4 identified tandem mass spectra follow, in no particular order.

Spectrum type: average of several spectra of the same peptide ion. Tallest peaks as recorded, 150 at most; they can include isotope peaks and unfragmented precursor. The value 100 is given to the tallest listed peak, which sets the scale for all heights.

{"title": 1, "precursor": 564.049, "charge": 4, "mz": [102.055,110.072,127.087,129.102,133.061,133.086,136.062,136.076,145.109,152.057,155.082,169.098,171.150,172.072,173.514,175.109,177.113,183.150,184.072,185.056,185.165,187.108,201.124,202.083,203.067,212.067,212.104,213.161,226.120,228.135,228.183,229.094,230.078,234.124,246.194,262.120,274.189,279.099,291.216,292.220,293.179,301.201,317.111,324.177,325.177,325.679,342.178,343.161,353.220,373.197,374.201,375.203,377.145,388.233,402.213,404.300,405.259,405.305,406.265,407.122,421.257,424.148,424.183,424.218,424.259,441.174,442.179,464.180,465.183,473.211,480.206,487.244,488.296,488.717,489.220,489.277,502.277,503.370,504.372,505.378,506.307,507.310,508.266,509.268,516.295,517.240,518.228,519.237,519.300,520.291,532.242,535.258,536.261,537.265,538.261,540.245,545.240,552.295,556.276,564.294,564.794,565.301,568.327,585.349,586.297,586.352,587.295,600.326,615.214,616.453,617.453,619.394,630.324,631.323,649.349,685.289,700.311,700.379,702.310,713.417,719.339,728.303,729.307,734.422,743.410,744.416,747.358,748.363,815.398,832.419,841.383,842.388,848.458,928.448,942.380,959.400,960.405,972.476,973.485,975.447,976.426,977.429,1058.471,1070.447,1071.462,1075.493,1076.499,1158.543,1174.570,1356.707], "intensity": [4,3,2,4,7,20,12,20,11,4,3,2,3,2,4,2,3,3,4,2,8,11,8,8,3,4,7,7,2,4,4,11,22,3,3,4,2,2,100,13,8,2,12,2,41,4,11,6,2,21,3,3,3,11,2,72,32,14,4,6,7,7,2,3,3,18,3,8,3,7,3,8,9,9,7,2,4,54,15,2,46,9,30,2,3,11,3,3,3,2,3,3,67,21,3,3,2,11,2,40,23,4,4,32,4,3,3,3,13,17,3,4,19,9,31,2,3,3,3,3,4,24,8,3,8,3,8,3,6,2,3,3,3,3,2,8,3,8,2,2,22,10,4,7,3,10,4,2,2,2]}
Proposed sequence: [+144.1021]-NNYPNNDVVSDNFLVIK[+144.1021]
Confidence: very high
Other candidates: n/a
Modifications: an iTRAQ 4-plex tag on the N-terminus and an iTRAQ 4-plex tag on K17
Peak labels: 291.216 y1, 404.300 y2, 503.370 y3, 616.453 y4, 373.197 b2, 536.261 b3, 747.358 b5, 976.426 b7, 1075.493 b8, 1174.570 b9, 274.189 y1-NH3, 959.400 b7-NH3, 1058.471 b8-NH3, 508.266 a3, 317.111 int. SDN, 375.203 int. NFL, 377.145 int. DNF, 441.174 int. PNND, 464.180 int. SDNF, 540.245 int. PNNDV, 136.076 Imm-Y, 145.109 cleaved tag, 292.220 y1 13C, 374.201 b2 13C, 405.305 y2 13C, 442.179 int. PNND 13C, 465.183 int. SDNF 13C, 504.372 y3 13C, 505.378 y3 13C2, 509.268 a3 13C, 537.265 b3 13C, 538.261 b3 13C2, 617.453 y4 13C, 748.363 b5 13C, 960.405 b7-NH3 13C, 977.429 b7 13C, 1076.499 b8 13C

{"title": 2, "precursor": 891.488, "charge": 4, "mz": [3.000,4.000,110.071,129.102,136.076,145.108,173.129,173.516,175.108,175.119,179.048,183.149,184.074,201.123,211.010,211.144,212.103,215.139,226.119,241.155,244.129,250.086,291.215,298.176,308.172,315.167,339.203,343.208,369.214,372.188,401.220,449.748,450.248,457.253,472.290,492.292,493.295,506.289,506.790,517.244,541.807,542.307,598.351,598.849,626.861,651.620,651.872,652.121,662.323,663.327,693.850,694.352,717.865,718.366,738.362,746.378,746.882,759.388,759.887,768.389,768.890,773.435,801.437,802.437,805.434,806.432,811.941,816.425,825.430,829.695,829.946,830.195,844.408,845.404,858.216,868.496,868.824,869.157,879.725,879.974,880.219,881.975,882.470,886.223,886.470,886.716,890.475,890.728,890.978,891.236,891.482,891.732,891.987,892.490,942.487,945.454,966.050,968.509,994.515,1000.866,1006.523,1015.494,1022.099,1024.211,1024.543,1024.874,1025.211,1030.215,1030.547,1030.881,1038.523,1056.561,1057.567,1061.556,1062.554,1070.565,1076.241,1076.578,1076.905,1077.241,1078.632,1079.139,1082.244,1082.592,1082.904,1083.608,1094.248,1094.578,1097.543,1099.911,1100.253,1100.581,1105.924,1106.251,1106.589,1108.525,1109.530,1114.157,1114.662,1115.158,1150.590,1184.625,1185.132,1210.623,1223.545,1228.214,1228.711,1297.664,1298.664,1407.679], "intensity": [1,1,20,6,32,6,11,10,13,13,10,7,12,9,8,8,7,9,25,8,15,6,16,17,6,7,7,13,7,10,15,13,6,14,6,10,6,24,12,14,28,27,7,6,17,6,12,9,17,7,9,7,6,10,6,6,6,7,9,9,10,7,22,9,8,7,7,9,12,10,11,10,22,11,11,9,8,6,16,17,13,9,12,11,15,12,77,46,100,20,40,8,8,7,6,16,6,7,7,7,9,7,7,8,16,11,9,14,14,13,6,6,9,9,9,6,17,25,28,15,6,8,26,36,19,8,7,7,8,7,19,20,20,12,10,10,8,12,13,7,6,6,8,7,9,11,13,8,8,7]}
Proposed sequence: [+144.1021]-RDLGGSAPLAIGLSVALGHLLAIDYTGC[+57.0215]GINPAR
Confidence: very high
Other candidates: n/a
Modifications: an iTRAQ 4-plex tag on the N-terminus and carbamidomethylation on C28
Peak labels: 175.119 y1, 343.208 y3, 457.253 y4, 844.408 y8, 945.454 y9, 1108.525 y10, 1223.545 y11, 1407.679 y13, 1006.523 y19^2, 1184.625 y23^2, 816.425 y33^4, 801.437 b7, 401.220 b7^2, 449.748 b8^2, 506.289 b9^2, 1082.592 b10, 541.807 b10^2, 598.351 b11^2, 626.861 b12^2, 1022.099 b20^2, 1078.632 b21^2, 1114.157 b22^2, 1228.214 b24^2, 773.435 a7, 891.482 p^4, 308.172 int. LGH, 315.167 int. LGGS, 369.214 int. SAPL, 110.071 Imm-H, 136.076 Imm-Y, 145.108 cleaved tag, 450.248 b8^2 13C, 506.790 b9^2 13C, 542.307 b10^2 13C, 598.849 b11^2 13C, 802.437 b7 13C, 845.404 y8 13C, 891.732 p^4 13C, 891.987 p^4 13C2, 1079.139 b21^2 13C, 1083.608 b10 13C, 1109.530 y10 13C, 1114.662 b22^2 13C, 1115.158 b22^2 13C2, 1185.132 y23^2 13C, 1228.711 b24^2 13C

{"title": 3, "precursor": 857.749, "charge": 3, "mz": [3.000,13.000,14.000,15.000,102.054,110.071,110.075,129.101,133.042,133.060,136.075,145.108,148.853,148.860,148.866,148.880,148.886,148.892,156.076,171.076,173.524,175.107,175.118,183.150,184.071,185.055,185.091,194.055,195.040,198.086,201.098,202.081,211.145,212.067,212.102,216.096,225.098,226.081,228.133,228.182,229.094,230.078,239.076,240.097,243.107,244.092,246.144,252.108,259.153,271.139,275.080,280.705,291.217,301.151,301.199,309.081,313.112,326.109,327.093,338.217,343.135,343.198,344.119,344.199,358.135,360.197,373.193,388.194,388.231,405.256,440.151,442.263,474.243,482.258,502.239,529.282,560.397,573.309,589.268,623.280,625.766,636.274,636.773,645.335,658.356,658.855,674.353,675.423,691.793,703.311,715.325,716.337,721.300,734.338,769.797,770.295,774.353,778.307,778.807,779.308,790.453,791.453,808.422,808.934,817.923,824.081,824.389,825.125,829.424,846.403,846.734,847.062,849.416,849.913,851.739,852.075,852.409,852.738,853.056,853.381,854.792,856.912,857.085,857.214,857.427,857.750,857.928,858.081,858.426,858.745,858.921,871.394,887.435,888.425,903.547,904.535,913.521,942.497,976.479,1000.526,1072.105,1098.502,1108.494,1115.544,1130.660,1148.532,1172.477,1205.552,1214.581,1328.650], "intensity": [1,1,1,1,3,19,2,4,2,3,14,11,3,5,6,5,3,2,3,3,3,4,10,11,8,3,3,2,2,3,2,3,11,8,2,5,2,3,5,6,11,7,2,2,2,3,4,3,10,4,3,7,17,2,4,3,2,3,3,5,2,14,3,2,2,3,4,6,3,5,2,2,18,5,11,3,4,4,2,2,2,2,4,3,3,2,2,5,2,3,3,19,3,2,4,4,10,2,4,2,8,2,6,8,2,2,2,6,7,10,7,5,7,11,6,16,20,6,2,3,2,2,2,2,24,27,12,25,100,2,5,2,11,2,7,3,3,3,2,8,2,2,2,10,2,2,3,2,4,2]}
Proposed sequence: [+144.1021]-NNHNNNSNC[+57.0215]NNNIIDDLK[+144.1021]R
Confidence: high
Other candidates: n/a
Modifications: an iTRAQ 4-plex tag on the N-terminus, carbamidomethylation on C9 and an iTRAQ 4-plex tag on K18
Peak labels: 175.118 y1, 560.397 y3, 280.705 y3^2, 675.423 y4, 338.217 y4^2, 790.453 y5, 903.547 y6, 1130.660 y8, 259.153 b1, 373.193 b2, 721.300 b11^2, 778.307 b12^2, 808.422 y12-NH3^2, 1148.532 y18-NH3^2, 769.797 b12-NH3^2, 482.258 a3, 851.739 p-H2O^3, 852.075 p-NH3^3, 857.750 p^3, 343.135 int. NNN, 110.071 Imm-H, 133.042 Imm-C(cam), 145.108 cleaved tag, 770.295 b12-NH3^2 13C, 778.807 b12^2 13C, 779.308 b12^2 13C2, 791.453 y5 13C, 808.934 y12-NH3^2 13C, 852.409 p-NH3^3 13C, 852.738 p-NH3^3 13C2, 858.081 p^3 13C, 904.535 y6 13C

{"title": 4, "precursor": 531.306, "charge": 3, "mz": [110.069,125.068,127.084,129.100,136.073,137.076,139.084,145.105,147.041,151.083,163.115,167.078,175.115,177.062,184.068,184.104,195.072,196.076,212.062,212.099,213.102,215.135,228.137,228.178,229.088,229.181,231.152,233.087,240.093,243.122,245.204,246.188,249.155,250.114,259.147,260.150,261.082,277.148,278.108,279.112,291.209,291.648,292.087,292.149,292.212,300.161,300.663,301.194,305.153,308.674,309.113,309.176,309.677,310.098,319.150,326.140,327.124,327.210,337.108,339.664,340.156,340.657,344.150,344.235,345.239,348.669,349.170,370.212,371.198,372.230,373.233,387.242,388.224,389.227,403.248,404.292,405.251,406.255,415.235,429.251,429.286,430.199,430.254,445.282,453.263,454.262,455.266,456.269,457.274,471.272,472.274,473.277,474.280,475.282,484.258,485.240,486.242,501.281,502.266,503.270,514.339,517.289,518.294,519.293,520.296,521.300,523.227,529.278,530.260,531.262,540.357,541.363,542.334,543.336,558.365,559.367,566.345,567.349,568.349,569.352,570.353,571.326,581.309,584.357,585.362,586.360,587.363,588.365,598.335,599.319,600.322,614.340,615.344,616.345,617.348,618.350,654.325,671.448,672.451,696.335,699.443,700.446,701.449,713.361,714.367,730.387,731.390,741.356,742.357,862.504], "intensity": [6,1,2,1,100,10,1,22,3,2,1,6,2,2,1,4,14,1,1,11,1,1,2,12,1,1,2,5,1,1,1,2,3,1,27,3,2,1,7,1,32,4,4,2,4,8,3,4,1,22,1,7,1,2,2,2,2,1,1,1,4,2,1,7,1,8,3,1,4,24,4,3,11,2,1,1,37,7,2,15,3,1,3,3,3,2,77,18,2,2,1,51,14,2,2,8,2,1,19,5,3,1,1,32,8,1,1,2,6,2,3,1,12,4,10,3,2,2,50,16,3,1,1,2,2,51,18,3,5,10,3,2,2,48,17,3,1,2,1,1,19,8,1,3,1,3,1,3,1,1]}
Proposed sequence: [+144.1021]-NITIIYNPNNK[+144.1021]
Confidence: very high
Other candidates: n/a
Modifications: an iTRAQ 4-plex tag on the N-terminus and an iTRAQ 4-plex tag on K11
Peak labels: 291.209 y1, 405.251 y2, 519.293 y3, 616.345 y4, 308.674 y4^2, 730.387 y5, 259.147 b1, 372.230 b2, 473.277 b3, 586.360 b4, 699.443 b5, 862.504 b6, 387.242 y2-H2O, 388.224 y2-NH3, 501.281 y3-H2O, 502.266 y3-NH3, 598.335 y4-H2O, 599.319 y4-NH3, 300.161 y4-NH3^2, 713.361 y5-NH3, 455.266 b3-H2O, 568.349 b4-H2O, 231.152 a1, 344.235 a2, 445.282 a3, 558.365 a4, 671.448 a5, 184.104 int. NP-CO, 212.099 int. NP, 215.135 int. IT, 229.088 int. NN, 249.155 int. IY-CO, 250.114 int. YN-CO, 277.148 int. IY, 278.108 int. YN, 326.140 int. NPN, 136.073 Imm-Y, 145.105 cleaved tag, 137.076 Imm-Y 13C, 213.102 int. NP 13C, 260.150 b1 13C, 279.112 int. YN 13C, 300.663 y4-NH3^2 13C, 309.176 y4^2 13C, 309.677 y4^2 13C2, 345.239 a2 13C, 373.233 b2 13C, 389.227 y2-NH3 13C, 406.255 y2 13C, 456.269 b3-H2O 13C, 457.274 b3-H2O 13C2, 474.280 b3 13C, 475.282 b3 13C2, 503.270 y3-NH3 13C, 520.296 y3 13C, 521.300 y3 13C2, 559.367 a4 13C, 569.352 b4-H2O 13C, 570.353 b4-H2O 13C2, 587.363 b4 13C, 588.365 b4 13C2, 600.322 y4-NH3 13C, 617.348 y4 13C, 618.350 y4 13C2, 672.451 a5 13C, 700.446 b5 13C, 701.449 b5 13C2, 714.367 y5-NH3 13C, 731.390 y5 13C

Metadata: Organism of origin: Plasmodium falciparum. Precursors were fragmented using HCD.